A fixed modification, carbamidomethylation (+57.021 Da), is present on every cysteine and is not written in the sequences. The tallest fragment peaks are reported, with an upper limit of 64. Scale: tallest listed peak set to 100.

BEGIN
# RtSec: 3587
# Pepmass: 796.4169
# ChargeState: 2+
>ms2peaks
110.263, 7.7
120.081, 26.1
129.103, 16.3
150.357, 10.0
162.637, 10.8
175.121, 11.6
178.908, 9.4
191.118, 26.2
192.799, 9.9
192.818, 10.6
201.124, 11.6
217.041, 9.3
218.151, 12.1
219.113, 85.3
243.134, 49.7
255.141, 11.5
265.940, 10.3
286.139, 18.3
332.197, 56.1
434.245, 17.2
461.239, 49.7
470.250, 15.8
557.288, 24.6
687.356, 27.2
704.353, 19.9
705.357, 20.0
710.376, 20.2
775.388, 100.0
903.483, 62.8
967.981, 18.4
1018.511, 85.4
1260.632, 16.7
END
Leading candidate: AFLEIDKAFSSHAR [99%]
Modifications: none
Elemental formula: C72H110N20O21
Explained intensity: 77%
Cleavages seen: 10 of 13
From protein: Protein phosphatase Mn(2+)-dependent 1K (PPM1K, Q8N3J5)
Peak identities: imm F 120.081, y1 175.121, a2 191.118, b2 219.113, int(LE) 243.134, b3 332.197, int(KAFS) 434.245, b4 461.239, y4 470.250, y5 557.288, y12++ 687.356, y6 704.353, y7 775.388, y8 903.483, y9 1018.511, y11 1260.632

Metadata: Sample source (organism): Homo sapiens. Fragmentation type: HCD.